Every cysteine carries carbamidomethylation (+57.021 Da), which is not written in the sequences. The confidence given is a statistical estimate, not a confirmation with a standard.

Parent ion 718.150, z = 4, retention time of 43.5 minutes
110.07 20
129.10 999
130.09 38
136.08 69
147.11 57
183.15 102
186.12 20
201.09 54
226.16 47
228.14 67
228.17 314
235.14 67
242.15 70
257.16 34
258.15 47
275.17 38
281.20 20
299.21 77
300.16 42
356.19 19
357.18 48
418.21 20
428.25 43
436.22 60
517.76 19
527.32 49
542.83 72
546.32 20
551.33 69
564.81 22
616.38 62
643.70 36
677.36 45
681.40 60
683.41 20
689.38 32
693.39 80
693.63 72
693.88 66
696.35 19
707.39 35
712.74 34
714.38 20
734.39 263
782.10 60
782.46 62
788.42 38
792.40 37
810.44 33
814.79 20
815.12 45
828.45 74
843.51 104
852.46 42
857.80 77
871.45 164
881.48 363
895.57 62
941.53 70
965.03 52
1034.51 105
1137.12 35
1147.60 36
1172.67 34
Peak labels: 147.11 -> y1 +K, 275.17 -> y2 +Q, 546.32 -> y5 +SAL, 677.36 -> y6 +M, 734.39 -> y7 +G, 871.45 -> y8 +H, 436.22 -> y8^2, 1034.51 -> y9 +Y, 517.76 -> y9^2, 1147.60 -> y10 +I, 788.42 -> y14^2, 852.46 -> y15^2 +K, 965.03 -> y17^2 +PK, 643.70 -> y17^3, 681.40 -> y18^3 +L, 814.79 -> y22^3, 857.80 -> y23^3 +E, 881.48 -> y24^3 +A, 693.39 -> y25^4 +K, 228.17 -> b2 +VK, 299.21 -> b3 +A, 428.25 -> b4 +E, 527.32 -> b5 +V, 828.45 -> b8 +ATE, 941.53 -> b9 +L, 712.74 -> b19^3, 129.10 -> y1-H2O, 130.09 -> y1-NH3, 257.16 -> y2-H2O, 258.15 -> y2-NH3, 281.20 -> b3-H2O, 810.44 -> b8-H2O, 201.09 -> AE internal, 226.16 -> PK internal, 242.15 -> LQ internal, 300.16 -> AEV internal, 683.41 -> PKKTEV internal, 110.07 -> imm(H), 136.08 -> imm(Y), 815.12 -> y22^3 iso1
Peptide call: VKAEVATELPKKTEVVIYHGMSALQK
Confidence in the match: 0.99
Not ruled out: -
Modified residues: none
Molecular formula: C129H217N33O38S
Cleavages seen: 17 of 25
Protein: Chromodomain-helicase-DNA-binding protein 1-like (CHD1L, Q86WJ1)
Neutral mass: 2868.571 Da
Order not fixed by the main ion series: A6-E8, P10-K11, T13-V16, S22-L24

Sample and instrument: The sample was obtained from Homo sapiens. Proteins were proteolysed with trypsin. Fragmented using HCD.